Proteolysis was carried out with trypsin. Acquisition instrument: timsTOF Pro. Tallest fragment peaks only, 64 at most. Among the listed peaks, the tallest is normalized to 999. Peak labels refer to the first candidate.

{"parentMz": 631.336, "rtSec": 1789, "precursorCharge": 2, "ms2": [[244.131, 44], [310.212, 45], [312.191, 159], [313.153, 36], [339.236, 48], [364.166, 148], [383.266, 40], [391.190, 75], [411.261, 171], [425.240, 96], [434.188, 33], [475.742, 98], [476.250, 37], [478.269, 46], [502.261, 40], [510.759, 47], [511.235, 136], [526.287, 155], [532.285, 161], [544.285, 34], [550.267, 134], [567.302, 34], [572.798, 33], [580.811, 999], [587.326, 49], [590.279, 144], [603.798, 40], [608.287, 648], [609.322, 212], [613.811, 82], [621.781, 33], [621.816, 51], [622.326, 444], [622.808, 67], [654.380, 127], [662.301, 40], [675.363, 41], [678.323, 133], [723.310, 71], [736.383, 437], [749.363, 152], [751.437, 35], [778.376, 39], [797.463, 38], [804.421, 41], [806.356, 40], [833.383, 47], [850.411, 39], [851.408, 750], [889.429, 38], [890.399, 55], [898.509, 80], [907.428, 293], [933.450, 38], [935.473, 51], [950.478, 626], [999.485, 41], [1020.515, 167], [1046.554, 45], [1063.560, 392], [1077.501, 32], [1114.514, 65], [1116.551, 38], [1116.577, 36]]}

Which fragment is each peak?
- y10++, 580.811
- y7, 851.408
- y5, 608.287
- y8, 950.478
- precursor-H2O++, 622.326
- y6, 736.383
- y9, 1063.560
- b4, 411.261
- y9++, 532.285
- b3, 312.191
- b5, 526.287
- y3, 364.166
- y4, 511.235
- b6, 654.380
- y8++, 475.742
- PLVD internal, 425.240
- b8, 898.509
- b9++, 478.269
- PLV internal, 310.212
- DK internal, 244.131
- a4, 383.266
- y8-NH3, 933.450
- b7, 751.437

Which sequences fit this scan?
{"TPLVDKPFGC(cam)K": "secure, 99%"}
Further peaks fit a co-eluting peptide: EILGTAQSVGC(cam)K, charge 2, m/z 631.82; its peaks: y5 550.267, y6 678.323, y7 749.363, y8 850.411, y9 907.428, y10 1020.515